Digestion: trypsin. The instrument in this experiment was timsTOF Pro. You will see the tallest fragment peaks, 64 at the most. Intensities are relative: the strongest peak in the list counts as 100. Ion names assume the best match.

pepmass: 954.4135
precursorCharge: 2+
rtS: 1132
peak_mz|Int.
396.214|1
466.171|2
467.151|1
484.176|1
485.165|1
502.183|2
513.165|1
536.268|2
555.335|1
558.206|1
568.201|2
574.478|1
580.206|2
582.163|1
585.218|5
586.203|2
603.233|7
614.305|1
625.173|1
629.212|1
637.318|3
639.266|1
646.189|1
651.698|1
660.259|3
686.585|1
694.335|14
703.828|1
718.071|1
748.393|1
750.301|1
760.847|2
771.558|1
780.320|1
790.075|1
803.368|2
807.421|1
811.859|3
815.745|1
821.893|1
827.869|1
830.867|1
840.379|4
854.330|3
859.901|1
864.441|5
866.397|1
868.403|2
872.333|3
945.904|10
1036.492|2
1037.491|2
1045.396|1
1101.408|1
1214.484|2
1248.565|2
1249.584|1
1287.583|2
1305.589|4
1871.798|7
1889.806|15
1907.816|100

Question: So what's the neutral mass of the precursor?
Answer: 1906.812 Da = 2 × (m/z − 1.00728).

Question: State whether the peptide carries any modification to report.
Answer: No modification to report.

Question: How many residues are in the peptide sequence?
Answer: Its length is 22 residues.

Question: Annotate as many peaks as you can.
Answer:
536.268: y6
637.318: y7
694.335: y8
807.421: y9
864.441: y10
1036.492: y12
1248.565: y14
1305.589: y15
703.828: y16(2+)
760.847: y17(2+)
868.403: y20(2+)
502.183: b6
603.233: b7
660.259: b8
872.333: b10
1101.408: b13
1214.484: b14
1287.583: y15-H2O
830.867: y19-H2O(2+)
484.176: b6-H2O
485.165: b6-NH3
585.218: b7-H2O
586.203: b7-NH3
854.330: b10-H2O
945.904: parent-NH3(2+)
1907.816: parent
1037.491: y12 M+1

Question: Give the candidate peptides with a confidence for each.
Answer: GDGGTNTGPDGDGIGTSTGSGK
Conf.: 0.99

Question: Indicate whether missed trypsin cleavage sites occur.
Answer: No, none.

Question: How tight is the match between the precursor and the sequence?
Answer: The theoretical m/z is 954.4143, which gives an error of -0.8 ppm.